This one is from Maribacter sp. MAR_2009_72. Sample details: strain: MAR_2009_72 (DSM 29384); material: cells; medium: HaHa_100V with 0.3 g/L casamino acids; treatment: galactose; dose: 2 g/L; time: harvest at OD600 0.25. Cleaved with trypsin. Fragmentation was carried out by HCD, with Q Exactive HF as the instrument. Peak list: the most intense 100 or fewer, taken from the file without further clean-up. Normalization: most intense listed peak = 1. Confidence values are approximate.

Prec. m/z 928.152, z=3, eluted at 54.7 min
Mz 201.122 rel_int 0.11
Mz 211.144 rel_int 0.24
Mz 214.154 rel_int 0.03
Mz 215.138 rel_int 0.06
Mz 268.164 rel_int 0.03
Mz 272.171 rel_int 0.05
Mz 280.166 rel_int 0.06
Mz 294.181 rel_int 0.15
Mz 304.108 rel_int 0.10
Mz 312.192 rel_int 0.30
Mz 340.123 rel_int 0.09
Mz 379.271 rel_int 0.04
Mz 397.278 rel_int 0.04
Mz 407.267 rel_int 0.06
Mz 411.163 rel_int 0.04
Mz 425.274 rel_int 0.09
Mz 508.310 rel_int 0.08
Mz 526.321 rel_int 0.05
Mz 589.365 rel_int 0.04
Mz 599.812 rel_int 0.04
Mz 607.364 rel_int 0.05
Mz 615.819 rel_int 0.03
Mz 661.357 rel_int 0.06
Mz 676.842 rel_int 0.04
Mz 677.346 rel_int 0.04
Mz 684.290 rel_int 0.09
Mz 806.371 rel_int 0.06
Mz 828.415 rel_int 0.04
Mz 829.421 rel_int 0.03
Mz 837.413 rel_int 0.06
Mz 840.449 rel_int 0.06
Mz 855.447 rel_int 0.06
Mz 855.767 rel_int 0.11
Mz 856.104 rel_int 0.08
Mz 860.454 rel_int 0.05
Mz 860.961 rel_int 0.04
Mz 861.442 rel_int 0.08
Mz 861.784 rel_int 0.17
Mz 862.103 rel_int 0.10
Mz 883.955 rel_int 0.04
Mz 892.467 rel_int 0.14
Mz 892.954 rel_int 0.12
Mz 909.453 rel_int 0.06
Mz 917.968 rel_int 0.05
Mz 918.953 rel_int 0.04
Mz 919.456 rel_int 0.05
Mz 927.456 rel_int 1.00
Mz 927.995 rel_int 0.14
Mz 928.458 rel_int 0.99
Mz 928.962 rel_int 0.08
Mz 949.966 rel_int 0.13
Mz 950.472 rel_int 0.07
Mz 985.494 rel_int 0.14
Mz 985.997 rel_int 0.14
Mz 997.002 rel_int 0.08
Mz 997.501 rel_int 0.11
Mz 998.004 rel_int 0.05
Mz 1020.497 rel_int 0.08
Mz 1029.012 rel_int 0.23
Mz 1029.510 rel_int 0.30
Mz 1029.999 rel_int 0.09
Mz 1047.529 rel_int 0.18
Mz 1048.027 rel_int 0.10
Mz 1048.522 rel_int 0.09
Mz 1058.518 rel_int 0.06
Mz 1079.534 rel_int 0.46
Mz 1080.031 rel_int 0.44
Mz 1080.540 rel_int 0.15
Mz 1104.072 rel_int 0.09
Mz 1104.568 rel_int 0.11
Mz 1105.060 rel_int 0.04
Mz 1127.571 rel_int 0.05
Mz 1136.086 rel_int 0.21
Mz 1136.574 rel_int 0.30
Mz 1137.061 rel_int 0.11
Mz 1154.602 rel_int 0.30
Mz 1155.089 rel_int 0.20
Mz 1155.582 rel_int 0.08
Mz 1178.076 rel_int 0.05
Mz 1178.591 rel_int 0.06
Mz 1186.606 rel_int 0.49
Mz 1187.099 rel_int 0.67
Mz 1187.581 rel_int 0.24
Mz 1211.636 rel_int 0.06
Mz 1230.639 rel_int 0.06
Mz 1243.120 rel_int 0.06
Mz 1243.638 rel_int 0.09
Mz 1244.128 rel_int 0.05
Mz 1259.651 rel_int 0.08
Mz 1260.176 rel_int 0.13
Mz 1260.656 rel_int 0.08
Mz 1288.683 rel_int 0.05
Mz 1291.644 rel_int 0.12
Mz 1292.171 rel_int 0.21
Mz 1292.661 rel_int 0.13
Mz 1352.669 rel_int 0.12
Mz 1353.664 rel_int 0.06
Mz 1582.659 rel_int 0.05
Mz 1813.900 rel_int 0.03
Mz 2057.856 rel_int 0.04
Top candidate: VTPITLTSADQFRPGPPPM(ox)VGSEQLK, probability 0.90
Modifications: oxidation on M19
Chemical formula: C123H200N32O39S
Explained intensity: 47%
Observed mass: 2781.434 Da
Order taken from the database: V1-T2, Q11-R13, P14-G15, P16-V20, G21-K26
Identified fragments:
| m/z | ion |
|---|---|
| 201.12 | b(2)+ |
| 280.17 | b(3)-H2O+ |
| 294.18 | int. TPI-H2O |
| 312.19 | int. TPI |
| 425.27 | int. PITL |
| 526.32 | int. PITLT |
| 599.81 | y(11)++ |
| 661.36 | y(6)+ |
| 676.84 | y(13)++ |
| 677.35 | y(13)++ isotope |
| 861.44 | y(24)+++ |
| 883.96 | y(16)-NH3++ |
| 892.47 | y(16)++ |
| 949.97 | y(17)++ |
| 950.47 | y(17)++ isotope |
| 985.49 | y(18)++ |
| 986.00 | y(18)++ isotope |
| 1020.50 | y(19)-NH3++ |
| 1029.01 | y(19)++ |
| 1029.51 | y(19)++ isotope |
| 1047.53 | y(20)-CH4SO++ |
| 1048.03 | y(20)-CH4SO++ isotope |
| 1048.52 | y(20)-CH4SO++ 2nd isotope |
| 1079.53 | y(20)++ |
| 1080.03 | y(20)++ isotope |
| 1080.54 | y(20)++ 2nd isotope |
| 1104.07 | y(21)-CH4SO++ |
| 1104.57 | y(21)-CH4SO++ isotope |
| 1127.57 | y(21)-NH3++ |
| 1136.09 | y(21)++ |
| 1154.60 | y(22)-CH4SO++ |
| 1178.08 | y(22)-NH3++ |
| 1186.61 | y(22)++ |
| 1187.10 | y(22)++ isotope |
| 1243.12 | y(23)++ |
| 1288.68 | y(13)-CH4SO+ |
| 1291.64 | y(24)++ |
| 1352.67 | y(13)+ |
| 1353.66 | y(13)+ isotope |